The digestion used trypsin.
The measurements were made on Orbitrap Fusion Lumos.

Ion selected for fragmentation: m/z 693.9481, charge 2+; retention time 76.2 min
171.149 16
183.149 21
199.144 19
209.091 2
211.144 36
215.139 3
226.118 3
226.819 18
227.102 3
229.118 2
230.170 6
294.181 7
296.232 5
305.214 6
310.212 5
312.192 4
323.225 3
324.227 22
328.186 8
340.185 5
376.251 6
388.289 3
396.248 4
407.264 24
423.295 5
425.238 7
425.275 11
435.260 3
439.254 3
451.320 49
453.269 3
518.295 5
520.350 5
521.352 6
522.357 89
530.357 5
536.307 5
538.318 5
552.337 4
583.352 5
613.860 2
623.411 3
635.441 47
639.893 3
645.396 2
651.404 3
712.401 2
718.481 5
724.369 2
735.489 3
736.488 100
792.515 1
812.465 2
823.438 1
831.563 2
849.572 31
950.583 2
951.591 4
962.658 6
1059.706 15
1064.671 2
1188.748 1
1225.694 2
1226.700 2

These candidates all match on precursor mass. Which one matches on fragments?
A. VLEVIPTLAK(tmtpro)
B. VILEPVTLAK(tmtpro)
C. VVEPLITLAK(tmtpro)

The peptide is VVEPLITLAK(tmtpro) (C).

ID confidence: 99%
Peak assignments:
| m/z | ion |
|---|---|
| 451.320 | y1 |
| 522.357 | y2 |
| 635.441 | y3 |
| 736.488 | y4 |
| 849.572 | y5 |
| 962.658 | y6 |
| 1059.706 | y7 |
| 530.357 | y7²⁺ |
| 1188.748 | y8 |
| 199.144 | b2 |
| 328.186 | b3 |
| 425.238 | b4 |
| 538.318 | b5 |
| 651.404 | b6 |
| 718.481 | y4-H2O |
| 831.563 | y5-H2O |
| 521.352 | y7-H2O²⁺ |
| 171.149 | a2 |
| 623.411 | a6 |
| 183.149 | internal PL-CO |
| 209.091 | internal EP-H2O |
| 211.144 | internal PL |
| 215.139 | internal IT |
| 227.102 | internal EP |
| 229.118 | internal VE |
| 324.227 | internal PLI |
| 340.185 | internal EPL |
| 425.275 | internal PLIT |
| 439.254 | internal VEPL |
| 453.269 | internal EPLI |
| 305.214 | tag ion |